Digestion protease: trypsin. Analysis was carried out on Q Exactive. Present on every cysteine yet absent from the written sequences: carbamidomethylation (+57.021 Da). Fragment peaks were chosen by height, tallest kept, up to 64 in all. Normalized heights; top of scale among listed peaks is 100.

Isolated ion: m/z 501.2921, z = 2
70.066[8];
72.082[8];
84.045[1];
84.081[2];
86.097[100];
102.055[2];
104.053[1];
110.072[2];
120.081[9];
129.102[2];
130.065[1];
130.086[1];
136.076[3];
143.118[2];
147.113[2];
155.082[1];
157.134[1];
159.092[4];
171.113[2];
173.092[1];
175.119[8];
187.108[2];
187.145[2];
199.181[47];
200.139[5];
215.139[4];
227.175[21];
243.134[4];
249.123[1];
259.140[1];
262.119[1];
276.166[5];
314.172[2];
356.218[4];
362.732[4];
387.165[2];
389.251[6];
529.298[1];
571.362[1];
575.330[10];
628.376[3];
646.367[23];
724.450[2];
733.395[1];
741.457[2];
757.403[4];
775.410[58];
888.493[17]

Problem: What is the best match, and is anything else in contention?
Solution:
1. ILEAWITR (99%)

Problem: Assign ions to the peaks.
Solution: 84.045: immonium E-H2O | 86.097: immonium L/I | 102.055: immonium E | 159.092: immonium W | 175.119: y1 | 187.145: internal-IT-CO | 199.181: a2 | 215.139: internal-IT | 227.175: b2 | 243.134: internal-LE | 259.140: y2-NH3 | 276.166: y2 | 314.172: internal-LEA | 356.218: b3 | 387.165: internal-EAW | 389.251: y3 | 575.330: y4 | 646.367: y5 | 757.403: y6-H2O | 775.410: y6 | 888.493: y7

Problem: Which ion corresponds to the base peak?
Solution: m/z 86.097, ion immonium L/I, the immonium ion of leucine or isoleucine.

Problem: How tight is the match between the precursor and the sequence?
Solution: That is an error of -0.9 ppm, since the calculated m/z is 501.2926.